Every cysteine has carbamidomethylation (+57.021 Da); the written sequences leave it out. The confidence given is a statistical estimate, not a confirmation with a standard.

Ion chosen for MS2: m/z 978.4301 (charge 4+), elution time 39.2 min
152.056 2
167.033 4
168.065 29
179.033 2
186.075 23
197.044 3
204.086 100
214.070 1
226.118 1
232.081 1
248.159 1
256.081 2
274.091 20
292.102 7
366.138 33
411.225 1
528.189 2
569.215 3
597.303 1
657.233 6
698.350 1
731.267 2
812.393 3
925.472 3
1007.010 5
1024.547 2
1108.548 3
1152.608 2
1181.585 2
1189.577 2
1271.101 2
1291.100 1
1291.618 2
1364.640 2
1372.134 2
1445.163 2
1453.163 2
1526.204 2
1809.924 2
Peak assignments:
168.065 → HexNAc-2H2O oxonium
186.075 → HexNAc-H2O oxonium
204.086 → HexNAc oxonium
248.159 → y2
274.091 → NeuAc-H2O oxonium
292.102 → NeuAc oxonium
366.138 → HexHexNAc oxonium
411.225 → y3
528.189 → Hex2HexNAc oxonium
597.303 → y4
657.233 → HexHexNAcNeuAc oxonium
698.350 → y5
812.393 → y6
925.472 → y7
1007.010 → Y1++
1024.547 → y8
1108.548 → Y2++
1152.608 → y9
1181.585 → Y2+Fuc++
1189.577 → Y3++
1809.924 → Y0
Suggested sequence: LNDTTLQVLNTWYTK with an N-glycan of about 2101 Da, composition not settled [0.90]
Observed mass: 3909.691 Da

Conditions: enzyme=trypsin. The data were collected using HCD fragmentation.